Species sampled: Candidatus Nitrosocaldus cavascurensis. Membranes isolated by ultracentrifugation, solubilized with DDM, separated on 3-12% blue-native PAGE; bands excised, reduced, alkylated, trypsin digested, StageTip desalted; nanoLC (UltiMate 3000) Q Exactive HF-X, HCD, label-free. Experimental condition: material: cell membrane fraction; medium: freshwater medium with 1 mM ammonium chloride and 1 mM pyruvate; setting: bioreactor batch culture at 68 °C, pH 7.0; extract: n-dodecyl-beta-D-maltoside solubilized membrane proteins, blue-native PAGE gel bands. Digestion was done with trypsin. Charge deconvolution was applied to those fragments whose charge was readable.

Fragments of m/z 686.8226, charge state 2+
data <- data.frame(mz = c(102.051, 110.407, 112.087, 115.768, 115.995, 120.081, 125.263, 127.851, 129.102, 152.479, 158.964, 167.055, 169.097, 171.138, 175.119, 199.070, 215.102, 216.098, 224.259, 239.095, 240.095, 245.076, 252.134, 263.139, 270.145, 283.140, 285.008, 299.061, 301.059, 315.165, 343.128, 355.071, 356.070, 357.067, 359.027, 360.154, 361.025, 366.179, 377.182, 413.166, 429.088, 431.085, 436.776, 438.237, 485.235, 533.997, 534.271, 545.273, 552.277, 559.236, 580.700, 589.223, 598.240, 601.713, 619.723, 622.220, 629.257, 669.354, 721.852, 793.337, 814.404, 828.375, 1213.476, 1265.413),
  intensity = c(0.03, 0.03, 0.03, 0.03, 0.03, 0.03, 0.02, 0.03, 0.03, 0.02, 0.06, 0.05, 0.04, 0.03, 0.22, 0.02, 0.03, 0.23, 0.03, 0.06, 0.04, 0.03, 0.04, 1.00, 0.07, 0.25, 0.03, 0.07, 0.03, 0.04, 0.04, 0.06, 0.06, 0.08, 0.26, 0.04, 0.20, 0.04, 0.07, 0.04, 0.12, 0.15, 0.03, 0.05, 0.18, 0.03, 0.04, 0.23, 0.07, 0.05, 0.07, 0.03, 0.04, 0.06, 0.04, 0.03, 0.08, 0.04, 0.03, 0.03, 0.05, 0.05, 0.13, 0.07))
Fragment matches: 263.139 y2, 377.182 y3, 545.273 y5, 814.404 y8, 216.098 b2, 315.165 b3, 559.236 b5, 828.375 b8, 360.154 y3-NH3, 199.070 b2-NH3, 413.166 b4-NH3, 252.134 int. PAT-H2O, 270.145 int. PAT, 283.140 int. PAN, 438.237 int. PATPA, 552.277 int. PATPAN, 120.081 imm F
Putative peptide: TNVDEPATPANPF
Chance of being right: 0.99
Other candidates: none close
Modifications: none
Calculated monoisotopic mass: 1371.6307 Da
Share of listed intensity explained: 44%
Backbone bonds with an ion: 6 of 12
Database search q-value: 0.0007
From protein: Putative Surface associated S-layer protein (NCAV_0187, A0A2K5AP30)
Organism: Candidatus Nitrosocaldus
Neutral mass: 1371.631 Da
Cleavage: one end was not made by the enzyme
Stretches of unproven order: T1-N2, D4-E5, P6-T8, P9-A10, P12-F13